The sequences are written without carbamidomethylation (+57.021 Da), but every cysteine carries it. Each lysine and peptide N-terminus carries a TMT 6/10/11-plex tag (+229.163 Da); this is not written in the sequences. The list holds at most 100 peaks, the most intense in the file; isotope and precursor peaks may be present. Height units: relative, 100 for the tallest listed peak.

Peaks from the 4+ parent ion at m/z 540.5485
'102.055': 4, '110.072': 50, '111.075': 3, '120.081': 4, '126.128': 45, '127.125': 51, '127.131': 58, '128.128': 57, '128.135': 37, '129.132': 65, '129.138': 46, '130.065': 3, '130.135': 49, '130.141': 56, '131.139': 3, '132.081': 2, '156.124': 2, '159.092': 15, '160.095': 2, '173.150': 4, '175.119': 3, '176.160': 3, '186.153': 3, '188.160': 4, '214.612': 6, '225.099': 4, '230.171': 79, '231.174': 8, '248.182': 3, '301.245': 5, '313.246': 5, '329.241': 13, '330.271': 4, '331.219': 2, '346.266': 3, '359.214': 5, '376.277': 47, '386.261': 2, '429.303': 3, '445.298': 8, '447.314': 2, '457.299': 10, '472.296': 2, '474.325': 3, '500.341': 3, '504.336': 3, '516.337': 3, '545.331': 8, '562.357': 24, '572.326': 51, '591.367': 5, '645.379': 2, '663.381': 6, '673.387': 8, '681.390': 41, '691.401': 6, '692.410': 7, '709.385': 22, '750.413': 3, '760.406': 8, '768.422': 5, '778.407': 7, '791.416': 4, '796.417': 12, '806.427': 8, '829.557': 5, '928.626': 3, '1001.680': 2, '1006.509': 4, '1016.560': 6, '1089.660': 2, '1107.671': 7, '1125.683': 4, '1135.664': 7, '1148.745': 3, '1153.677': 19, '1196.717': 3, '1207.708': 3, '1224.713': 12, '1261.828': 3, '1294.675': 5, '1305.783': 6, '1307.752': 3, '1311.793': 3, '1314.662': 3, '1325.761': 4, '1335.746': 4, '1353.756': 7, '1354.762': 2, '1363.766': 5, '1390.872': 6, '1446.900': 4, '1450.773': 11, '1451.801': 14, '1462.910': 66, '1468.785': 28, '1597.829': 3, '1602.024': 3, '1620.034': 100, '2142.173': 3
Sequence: VQDHSKAEDEWK
Reliability: very high
Other candidates: none
PTMs: only the fixed ones; Elemental formula: C87[13C]12H154N21[15N]3O29; Monoisotopic mass: 2158.1627 Da; Precursor error: +1.0 ppm; Matched intensity: 74%
Labelled peaks: {"376.277": "y1", "562.357": "y2", "691.401": "y3", "806.427": "y4", "1006.509": "y6", "1363.766": "y7", "329.241": "b1", "457.299": "b2", "572.326": "b3", "709.385": "b4", "796.417": "b5", "1153.677": "b6", "1224.713": "b7", "1353.756": "b8", "1468.785": "b9", "1597.829": "b10", "545.331": "y2-NH3", "673.387": "y3-H2O", "778.407": "b5-H2O", "1135.664": "b6-H2O", "1335.746": "b8-H2O", "301.245": "a1", "429.303": "a2", "681.390": "a4", "768.422": "a5", "1125.683": "a6", "1196.717": "a7", "1325.761": "a8", "225.099": "internal HS", "445.298": "internal SK", "516.337": "internal SKA", "645.379": "internal SKAE", "102.055": "Imm-E", "110.072": "Imm-H", "159.092": "Imm-W", "230.171": "whole tag", "126.128": "tag reporter", "127.125": "tag reporter", "127.131": "tag reporter", "128.128": "tag reporter", "128.135": "tag reporter", "129.132": "tag reporter", "129.138": "tag reporter", "130.135": "tag reporter", "130.141": "tag reporter", "131.139": "tag reporter", "111.075": "Imm-H 13C", "160.095": "Imm-W 13C", "231.174": "whole tag 13C", "1354.762": "b8 13C"}

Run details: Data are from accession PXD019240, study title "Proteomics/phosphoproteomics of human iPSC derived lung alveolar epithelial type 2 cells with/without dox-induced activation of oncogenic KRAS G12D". Species of origin: Homo sapiens. Conditions of this sample: strain: iPSC line with NKX2-1 GFP and SFTPC tdTomato reporters; material: iPSC-derived alveolar epithelial type 2 cells; genotype: doxycycline-inducible KRAS G12D in AAVS1; extract: whole proteome; tmt mix: doxycycline vs vehicle. The peptides result from digestion with trypsin. The instrument used was Q Exactive HF-X. Processing: isotope clusters collapsed and converted to charge 1; other peaks left as measured.